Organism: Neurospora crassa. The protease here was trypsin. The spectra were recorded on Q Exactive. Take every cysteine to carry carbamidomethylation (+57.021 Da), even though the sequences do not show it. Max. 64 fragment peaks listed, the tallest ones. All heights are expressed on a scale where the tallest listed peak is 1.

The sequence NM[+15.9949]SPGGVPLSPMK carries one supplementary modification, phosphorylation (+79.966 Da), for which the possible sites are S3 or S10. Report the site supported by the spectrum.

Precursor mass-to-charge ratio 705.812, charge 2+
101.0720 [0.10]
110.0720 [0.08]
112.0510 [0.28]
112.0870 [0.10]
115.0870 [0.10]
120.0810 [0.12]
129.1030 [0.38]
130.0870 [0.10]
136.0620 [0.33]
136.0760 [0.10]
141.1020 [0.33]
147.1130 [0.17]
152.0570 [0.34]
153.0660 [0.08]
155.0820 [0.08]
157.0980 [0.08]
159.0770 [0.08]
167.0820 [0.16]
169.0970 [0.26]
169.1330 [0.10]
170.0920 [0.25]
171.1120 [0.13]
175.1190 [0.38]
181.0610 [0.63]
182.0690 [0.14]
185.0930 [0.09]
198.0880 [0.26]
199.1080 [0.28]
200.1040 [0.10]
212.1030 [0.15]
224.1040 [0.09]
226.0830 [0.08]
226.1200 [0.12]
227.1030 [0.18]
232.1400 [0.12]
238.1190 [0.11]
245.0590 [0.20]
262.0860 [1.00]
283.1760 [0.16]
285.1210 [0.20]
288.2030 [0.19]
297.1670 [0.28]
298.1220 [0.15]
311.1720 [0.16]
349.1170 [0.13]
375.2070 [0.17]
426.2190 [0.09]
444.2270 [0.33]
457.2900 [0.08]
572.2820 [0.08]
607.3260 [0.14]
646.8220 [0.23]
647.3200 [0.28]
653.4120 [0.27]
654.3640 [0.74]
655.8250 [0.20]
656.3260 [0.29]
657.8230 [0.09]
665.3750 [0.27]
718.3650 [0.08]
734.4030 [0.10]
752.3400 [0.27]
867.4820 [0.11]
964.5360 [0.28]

Ion evidence (b3 at 349.1170 and y6 at 752.3400) fits S10, not S3. site: S10 | peptide: NM[+15.9949]SPGGVPLS[+79.9663]PMK.

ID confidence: 99%
Assigned peaks: 147.1130 [y1 +K]; 375.2070 [y3 +PM]; 752.3400 [y6 +PLS[+79.9663]]; 262.0860 [b2 +NM[+15.9949]]; 349.1170 [b3 +S]; 129.1030 [y1-H2O]; 130.0870 [y1-NH3]; 444.2270 [y4-H3PO4]; 654.3640 [y6-H3PO4]; 867.4820 [y9-H3PO4]; 964.5360 [y10-H3PO4]; 198.0880 [b2-CH4SO]; 245.0590 [b2-NH3]; 285.1210 [b3-CH4SO]; 212.1030 [int PGG]; 311.1720 [int PGGV]